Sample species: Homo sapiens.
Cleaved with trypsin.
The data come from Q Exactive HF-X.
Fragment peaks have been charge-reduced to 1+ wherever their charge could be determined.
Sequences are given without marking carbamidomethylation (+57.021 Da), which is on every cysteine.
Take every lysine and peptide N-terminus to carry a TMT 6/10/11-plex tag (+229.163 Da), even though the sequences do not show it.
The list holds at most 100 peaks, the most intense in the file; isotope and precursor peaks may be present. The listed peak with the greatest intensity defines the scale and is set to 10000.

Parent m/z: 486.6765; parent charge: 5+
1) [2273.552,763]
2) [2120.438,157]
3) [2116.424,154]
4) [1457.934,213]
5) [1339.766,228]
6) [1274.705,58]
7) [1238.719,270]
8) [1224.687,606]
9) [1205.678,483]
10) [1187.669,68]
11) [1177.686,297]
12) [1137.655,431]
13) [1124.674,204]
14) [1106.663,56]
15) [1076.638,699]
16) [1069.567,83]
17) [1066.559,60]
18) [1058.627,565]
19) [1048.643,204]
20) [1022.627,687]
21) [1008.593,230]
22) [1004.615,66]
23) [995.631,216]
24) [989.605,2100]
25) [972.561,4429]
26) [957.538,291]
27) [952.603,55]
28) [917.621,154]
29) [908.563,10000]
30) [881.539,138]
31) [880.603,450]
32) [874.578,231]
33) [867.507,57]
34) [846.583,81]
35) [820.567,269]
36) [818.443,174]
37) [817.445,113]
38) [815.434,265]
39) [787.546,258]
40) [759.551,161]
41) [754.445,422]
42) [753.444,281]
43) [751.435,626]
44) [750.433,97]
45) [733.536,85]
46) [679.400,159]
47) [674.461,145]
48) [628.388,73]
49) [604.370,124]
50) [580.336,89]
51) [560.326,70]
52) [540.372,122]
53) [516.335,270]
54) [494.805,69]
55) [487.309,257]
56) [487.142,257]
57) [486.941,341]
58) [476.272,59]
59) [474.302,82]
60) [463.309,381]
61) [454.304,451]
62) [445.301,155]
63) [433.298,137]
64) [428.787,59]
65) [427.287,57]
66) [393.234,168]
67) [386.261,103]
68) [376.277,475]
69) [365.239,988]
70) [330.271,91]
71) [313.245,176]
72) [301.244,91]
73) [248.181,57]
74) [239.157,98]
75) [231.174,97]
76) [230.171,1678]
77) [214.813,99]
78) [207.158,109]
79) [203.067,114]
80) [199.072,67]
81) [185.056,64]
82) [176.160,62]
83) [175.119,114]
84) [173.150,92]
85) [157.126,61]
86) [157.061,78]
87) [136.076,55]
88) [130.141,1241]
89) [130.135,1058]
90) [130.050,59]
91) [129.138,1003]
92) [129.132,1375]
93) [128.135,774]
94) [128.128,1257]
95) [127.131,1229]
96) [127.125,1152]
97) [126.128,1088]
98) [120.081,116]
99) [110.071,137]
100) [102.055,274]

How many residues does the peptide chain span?
The peptide is 14 residues long.

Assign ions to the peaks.
* 376.277 = y1 +K
* 463.309 = y2 +S
* 820.567 = y3 +K
* 454.304 = y4(2+) +S
* 1022.627 = y5 +D
* 1137.655 = y6 +D
* 1224.687 = y7 +S
* 674.461 = b2 +KS
* 787.546 = b3 +L
* 874.578 = b4 +S
* 989.605 = b5 +D
* 1076.638 = b6 +S
* 1205.678 = b7 +E
* 445.301 = y2-18
* 1004.615 = y5-18
* 560.326 = y6-18(2+)
* 428.787 = b4-18(2+)
* 1058.627 = b6-18
* 1187.669 = b7-18
* 1274.705 = b8-18
* 759.551 = a3
* 846.583 = a4
* 1048.643 = a6
* 1177.686 = a7
* 102.055 = imm(E)
* 230.171 = whole tag
* 126.128 = reporter
* 127.125 = reporter
* 127.131 = reporter
* 128.128 = reporter
* 128.135 = reporter
* 129.132 = reporter
* 129.138 = reporter
* 130.135 = reporter
* 130.141 = reporter
* 231.174 = whole tag isotope

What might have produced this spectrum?
KSLSDSESDDSKSK, 99%